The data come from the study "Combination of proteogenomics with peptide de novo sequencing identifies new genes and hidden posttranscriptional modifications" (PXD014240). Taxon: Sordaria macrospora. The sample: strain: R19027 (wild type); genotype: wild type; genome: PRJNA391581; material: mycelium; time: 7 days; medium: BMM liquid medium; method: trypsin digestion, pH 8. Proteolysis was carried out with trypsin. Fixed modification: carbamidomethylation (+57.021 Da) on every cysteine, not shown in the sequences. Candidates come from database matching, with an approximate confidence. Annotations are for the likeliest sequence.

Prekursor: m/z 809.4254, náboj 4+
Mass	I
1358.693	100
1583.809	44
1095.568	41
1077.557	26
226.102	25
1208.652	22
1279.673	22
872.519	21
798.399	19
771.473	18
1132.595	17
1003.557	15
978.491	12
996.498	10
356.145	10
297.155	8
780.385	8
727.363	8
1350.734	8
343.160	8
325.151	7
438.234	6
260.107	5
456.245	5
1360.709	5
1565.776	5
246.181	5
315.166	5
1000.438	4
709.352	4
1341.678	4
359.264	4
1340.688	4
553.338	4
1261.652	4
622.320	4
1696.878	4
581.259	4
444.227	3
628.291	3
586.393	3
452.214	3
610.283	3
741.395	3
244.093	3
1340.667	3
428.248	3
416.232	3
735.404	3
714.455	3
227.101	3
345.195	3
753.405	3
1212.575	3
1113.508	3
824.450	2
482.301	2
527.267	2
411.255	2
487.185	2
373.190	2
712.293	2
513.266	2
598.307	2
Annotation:
246.181  y(2) +VK
359.264  y(3) +L
586.393  y(5) +NL
714.455  y(6) +Q
771.473  y(7) +G
872.519  y(8) +T
1003.557  y(9) +M
1132.595  y(10) +E
1261.652  y(11) +E
1358.693  y(12) +P
1583.809  y(14) +PQ
1696.878  y(15) +L
978.491  y(18) 2+ +AMG
244.093  b(3) +EGG
343.160  b(4) +V
456.245  b(5) +L
513.266  b(6) +G
628.291  b(7) +D
727.363  b(8) +V
798.399  b(9) +A
996.498  b(11) +PT
1095.568  b(12) +V
1208.652  b(13) +L
1279.673  b(14) +A
1350.734  b(15) +A
428.248  y(8)-NH3 2+
622.320  y(11)-H2O 2+
1340.688  y(12)-H2O
1341.678  y(12)-NH3
325.151  b(4)-H2O
438.234  b(5)-H2O
610.283  b(7)-H2O
709.352  b(8)-H2O
780.385  b(9)-H2O
1077.557  b(12)-H2O
315.166  a(4)
227.101  PE internal
260.107  AMG internal
356.145  PEE internal
373.190  AMGL internal
452.214  PQPE internal
487.185  PEEM internal
581.259  PQPEE internal
712.293  PQPEEM internal
Sequences that fit:
  EGGVLGDVAPTVLAAMGLPQPEEMTGQNLLVK - 99%
Modified residues: none | Chemical formula: C141H236N36O46S2 | Monoisotopic mass: 3233.6676 Da | Backbone bonds with an ion: 24 of 31 | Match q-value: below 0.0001 | Protein's organism: Sordaria macrospora